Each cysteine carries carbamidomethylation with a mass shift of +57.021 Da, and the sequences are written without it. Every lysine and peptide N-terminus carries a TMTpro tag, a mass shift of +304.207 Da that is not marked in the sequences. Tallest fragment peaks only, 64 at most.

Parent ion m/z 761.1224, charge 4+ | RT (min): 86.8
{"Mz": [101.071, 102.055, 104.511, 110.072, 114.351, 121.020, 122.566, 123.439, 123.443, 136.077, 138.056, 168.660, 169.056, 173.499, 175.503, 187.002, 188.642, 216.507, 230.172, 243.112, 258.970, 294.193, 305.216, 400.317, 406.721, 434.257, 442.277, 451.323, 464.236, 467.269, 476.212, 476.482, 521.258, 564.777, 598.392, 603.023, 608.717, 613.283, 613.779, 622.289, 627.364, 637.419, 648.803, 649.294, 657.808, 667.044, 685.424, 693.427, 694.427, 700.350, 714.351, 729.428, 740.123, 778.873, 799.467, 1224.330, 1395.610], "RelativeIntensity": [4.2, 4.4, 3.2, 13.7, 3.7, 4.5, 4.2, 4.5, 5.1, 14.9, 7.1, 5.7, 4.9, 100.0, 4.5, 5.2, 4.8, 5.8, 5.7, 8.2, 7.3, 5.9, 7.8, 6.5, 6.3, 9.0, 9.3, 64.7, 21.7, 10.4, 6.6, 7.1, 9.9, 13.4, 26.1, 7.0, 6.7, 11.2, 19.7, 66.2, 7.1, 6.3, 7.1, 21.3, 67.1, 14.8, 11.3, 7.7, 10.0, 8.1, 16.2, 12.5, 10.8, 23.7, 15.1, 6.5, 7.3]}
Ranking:
1. HQNQDNSDAIELNQDSENSFK	99%
Modifications: only the fixed ones | Chemical formula: C114[13C]14H199N33[15N]4O48 | Mass error: -0.5 ppm | Intensity explained: 57% | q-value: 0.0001 | Taxon: Mus musculus | Precursor neutral mass: 3040.460 Da
Labelled peaks:
101.07 → Q immonium
102.06 → E immonium
110.07 → H immonium
243.11 → internal QN
305.22 → intact tag
406.72 → b4(2+)
442.28 → b1
451.32 → y1
464.24 → b5(2+)
521.26 → b6(2+)
564.78 → b7(2+)
598.39 → y2
613.28 → b8-H2O(2+)
613.78 → b8-NH3(2+)
622.29 → b8(2+)
648.80 → b9-H2O(2+)
649.29 → b9-NH3(2+)
657.81 → b9(2+)
685.42 → y3
714.35 → b10(2+)
778.87 → b11(2+)
799.47 → y4

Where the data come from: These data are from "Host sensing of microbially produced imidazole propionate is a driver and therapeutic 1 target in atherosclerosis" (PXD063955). The sample is from Mus musculus. Protein digestion was performed with trypsin. The spectra come from Orbitrap Fusion, and fragmentation was by HCD.